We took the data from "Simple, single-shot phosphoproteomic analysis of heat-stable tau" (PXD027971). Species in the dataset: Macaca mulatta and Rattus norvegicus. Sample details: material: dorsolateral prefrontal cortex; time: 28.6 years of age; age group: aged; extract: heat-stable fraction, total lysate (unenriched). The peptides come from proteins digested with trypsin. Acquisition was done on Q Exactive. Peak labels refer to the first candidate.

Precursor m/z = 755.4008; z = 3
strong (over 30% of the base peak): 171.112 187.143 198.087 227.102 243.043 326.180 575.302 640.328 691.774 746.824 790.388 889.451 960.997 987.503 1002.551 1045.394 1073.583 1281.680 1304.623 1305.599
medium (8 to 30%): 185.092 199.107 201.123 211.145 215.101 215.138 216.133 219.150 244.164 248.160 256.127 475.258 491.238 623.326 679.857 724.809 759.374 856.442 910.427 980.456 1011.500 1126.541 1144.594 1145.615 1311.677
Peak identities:
198.087,b2-H2O
248.160,y2
326.180,b3-H2O
575.302,y5
623.326,b12-NH3^2
640.328,int. PGEDLK
679.857,b13-NH3^2
790.388,y7
889.451,y8
960.997,y18^2
1002.551,y9
1073.583,y10
1281.680,y12
Sequences that fit:
* QSKPGEDLKHAALVSQPETTK | 0.90
Mods: none | Molecular formula: C97H162N28O34 | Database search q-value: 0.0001 | Measured neutral mass: 2263.181 Da | Residues whose order the peaks leave open: Q1-K3, P4-K9, H10-A11, S15-Q16, P17-T19, T20-K21